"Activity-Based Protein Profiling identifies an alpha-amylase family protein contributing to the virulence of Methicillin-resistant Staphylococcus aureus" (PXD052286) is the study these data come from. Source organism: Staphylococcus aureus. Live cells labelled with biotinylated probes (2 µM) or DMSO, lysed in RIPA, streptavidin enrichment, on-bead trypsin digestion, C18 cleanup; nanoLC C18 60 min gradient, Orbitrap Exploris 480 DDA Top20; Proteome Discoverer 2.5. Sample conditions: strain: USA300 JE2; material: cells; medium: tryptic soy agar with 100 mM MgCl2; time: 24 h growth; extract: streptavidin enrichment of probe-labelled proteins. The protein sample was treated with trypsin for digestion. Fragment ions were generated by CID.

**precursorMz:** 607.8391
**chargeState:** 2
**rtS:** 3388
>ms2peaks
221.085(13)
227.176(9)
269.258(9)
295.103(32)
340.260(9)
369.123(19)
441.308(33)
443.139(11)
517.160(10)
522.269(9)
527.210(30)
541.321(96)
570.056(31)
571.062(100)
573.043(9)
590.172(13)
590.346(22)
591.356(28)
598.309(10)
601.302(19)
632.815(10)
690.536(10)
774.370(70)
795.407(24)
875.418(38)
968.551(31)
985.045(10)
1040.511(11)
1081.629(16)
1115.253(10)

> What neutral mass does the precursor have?
By the relation M = (m/z − 1.00728) × 2, M is 1213.664 Da.

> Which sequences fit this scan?
  IIITPMEGLLD | confident, 99%

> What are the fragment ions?
774.370 -> y7 | 875.418 -> y8 | 227.176 -> b2 | 340.260 -> b3 | 441.308 -> b4 | 968.551 -> b9 | 1081.629 -> b10